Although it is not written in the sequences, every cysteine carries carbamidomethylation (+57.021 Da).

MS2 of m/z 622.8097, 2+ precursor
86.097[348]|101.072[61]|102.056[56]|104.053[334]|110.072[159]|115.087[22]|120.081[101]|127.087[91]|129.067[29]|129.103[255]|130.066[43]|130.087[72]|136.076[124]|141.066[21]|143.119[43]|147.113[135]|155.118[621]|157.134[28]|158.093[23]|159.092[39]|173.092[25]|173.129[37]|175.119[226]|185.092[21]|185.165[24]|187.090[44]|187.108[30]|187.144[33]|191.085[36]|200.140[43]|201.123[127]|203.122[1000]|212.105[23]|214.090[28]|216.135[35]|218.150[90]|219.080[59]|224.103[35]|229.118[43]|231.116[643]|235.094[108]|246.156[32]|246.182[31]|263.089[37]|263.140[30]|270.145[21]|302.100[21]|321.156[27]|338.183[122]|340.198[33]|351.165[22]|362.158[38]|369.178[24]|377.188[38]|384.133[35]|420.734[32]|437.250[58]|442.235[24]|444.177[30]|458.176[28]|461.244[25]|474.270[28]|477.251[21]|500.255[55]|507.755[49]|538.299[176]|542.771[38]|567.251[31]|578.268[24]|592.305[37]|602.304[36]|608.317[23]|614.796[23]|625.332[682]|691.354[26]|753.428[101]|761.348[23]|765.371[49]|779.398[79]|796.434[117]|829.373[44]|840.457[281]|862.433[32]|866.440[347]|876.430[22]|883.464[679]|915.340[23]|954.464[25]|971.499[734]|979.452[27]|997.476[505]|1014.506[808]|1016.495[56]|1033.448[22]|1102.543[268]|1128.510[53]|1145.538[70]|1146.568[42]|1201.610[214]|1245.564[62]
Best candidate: VMMSK[Carbamyl]STVYR - 90%
PTMs: carbamylation on K5
Matched intensity: 55%
Cleavages seen: 9 of 9
Measured neutral mass: 1243.605 Da
Residues the ladder does not order: none
What each peak is: [(104.053, "imm M"), (136.076, "imm Y"), (158.093, "y1-17"), (173.129, "int. TV-28"), (175.119, "y1"), (191.085, "int. MS-28"), (201.123, "int. TV"), (203.122, "a2"), (219.080, "int. MS"), (231.116, "b2"), (235.094, "int. MM-28"), (263.089, "int. MM"), (263.140, "int. VY"), (321.156, "y2-17"), (338.183, "y2"), (362.158, "b3"), (437.250, "y3"), (442.235, "y7^2+"), (507.755, "y8^2+"), (538.299, "y4"), (625.332, "y5"), (796.434, "y6"), (866.440, "y7-17"), (883.464, "y7"), (997.476, "y8-17"), (1014.506, "y8"), (1128.510, "y9-17"), (1145.538, "y9")]

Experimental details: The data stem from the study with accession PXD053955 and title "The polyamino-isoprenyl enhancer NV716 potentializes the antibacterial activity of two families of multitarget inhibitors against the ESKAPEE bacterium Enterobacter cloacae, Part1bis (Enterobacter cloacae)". The sample analysed here came from Enterobacter cloacae. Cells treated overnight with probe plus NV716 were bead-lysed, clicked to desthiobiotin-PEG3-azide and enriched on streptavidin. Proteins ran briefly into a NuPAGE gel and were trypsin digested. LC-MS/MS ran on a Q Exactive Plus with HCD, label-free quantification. Sample conditions: strain: ATCC 23355; material: cell lysate; extract: streptavidin enrichment of click-labelled proteins. Enzymatic digestion was performed using trypsin. Spectra were acquired on Q Exactive Plus. Charge deconvolution was applied to those fragments whose charge was readable.